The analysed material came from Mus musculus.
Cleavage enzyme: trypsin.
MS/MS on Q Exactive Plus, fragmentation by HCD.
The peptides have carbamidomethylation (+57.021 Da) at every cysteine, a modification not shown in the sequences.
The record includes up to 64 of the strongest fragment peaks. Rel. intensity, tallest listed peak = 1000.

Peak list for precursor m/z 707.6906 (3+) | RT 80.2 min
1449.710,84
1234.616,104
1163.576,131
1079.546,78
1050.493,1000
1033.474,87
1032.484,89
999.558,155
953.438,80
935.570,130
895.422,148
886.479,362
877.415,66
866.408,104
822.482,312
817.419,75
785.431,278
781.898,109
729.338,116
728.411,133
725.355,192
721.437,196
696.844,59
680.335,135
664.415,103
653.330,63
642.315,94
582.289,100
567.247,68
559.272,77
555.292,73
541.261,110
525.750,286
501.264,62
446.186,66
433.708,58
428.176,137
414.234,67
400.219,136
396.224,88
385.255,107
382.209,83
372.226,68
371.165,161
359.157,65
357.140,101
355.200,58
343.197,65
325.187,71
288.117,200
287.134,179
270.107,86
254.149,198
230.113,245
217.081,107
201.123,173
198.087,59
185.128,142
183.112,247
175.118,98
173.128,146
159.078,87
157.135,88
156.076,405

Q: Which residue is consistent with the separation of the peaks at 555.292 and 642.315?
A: A residue mass of 87.032, that of serine (S), matches the observed gap of 87.023.

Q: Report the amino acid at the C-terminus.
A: Histidine, i.e. H.

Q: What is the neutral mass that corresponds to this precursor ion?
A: It is 2120.050 Da, since (m/z − 1.00728) × 3 gives that value.

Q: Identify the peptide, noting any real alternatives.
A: LSASEALGSAALPSHSSAISQH
Conf.: 99%
Close rivals: none found

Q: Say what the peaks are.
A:
156.08  y_1
173.13  a_2
183.11  b_2-18
185.13  int. AL
201.12  b_2
217.08  int. SE
230.11  int. SAA
254.15  b_3-18
270.11  int. ASE-18
287.13  int. GSAA
288.12  int. ASE
343.20  int. SAAL
359.16  int. ASEA
371.17  y_3
400.22  int. AISQ
433.71  y_8^2
525.75  y_10^2
541.26  b_6-18
555.29  y_5
559.27  b_6
567.25  int. PSHSSA
582.29  y_11^2
642.32  y_6
653.33  y_13^2
696.84  y_14^2
725.36  y_15^2
781.90  y_16^2
817.42  y_17^2
866.41  y_8
953.44  y_9
1032.48  y_10-18
1033.47  y_10-17
1050.49  y_10
1163.58  y_11
1234.62  y_12
1449.71  y_15

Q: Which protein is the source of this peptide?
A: Alpha-ketoglutarate dehydrogenase component 4 (Kgd4, Q9CQX8), residues 33 to 54.

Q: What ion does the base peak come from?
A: What appears at m/z 1050.493 is y_10, namely the last 10 residues (PSHSSAISQH), charge 1+.

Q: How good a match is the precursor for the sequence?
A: Compared with the calculated m/z (707.6905), the error amounts to +0.1 ppm.

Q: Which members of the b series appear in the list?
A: b2 and b6.